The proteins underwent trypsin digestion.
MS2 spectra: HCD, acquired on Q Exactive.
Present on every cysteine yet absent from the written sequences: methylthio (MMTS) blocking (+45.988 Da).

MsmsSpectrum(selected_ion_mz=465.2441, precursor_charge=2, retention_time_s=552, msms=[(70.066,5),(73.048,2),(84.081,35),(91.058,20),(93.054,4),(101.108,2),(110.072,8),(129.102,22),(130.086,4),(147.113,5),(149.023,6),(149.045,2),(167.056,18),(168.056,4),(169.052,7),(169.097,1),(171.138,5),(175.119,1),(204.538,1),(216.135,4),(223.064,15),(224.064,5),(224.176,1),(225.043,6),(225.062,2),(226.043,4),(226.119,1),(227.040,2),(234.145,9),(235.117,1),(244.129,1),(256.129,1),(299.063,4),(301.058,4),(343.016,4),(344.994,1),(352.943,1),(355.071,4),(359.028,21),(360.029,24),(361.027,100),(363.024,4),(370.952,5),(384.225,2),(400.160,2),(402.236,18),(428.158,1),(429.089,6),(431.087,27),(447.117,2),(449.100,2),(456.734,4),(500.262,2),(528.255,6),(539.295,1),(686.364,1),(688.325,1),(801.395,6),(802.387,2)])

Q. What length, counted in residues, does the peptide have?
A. It contains 8 residues.

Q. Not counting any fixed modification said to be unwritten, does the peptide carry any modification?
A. No reportable modification.

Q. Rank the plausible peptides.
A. KDFHPASK
ID confidence: high, 99%

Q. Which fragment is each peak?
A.
147.113 y1
234.145 y2
402.236 y4
539.295 y5
686.364 y6
801.395 y7
244.129 b2
528.255 b4
129.102 y1-H2O
130.086 y1-NH3
384.225 y4-H2O
226.119 b2-H2O
101.108 a1
216.135 a2
500.262 a4
456.734 prec-NH3^2
70.066 imm. P
84.081 imm. K-NH3
110.072 imm. H

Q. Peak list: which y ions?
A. y1, y2, y4, y5, y6 and y7.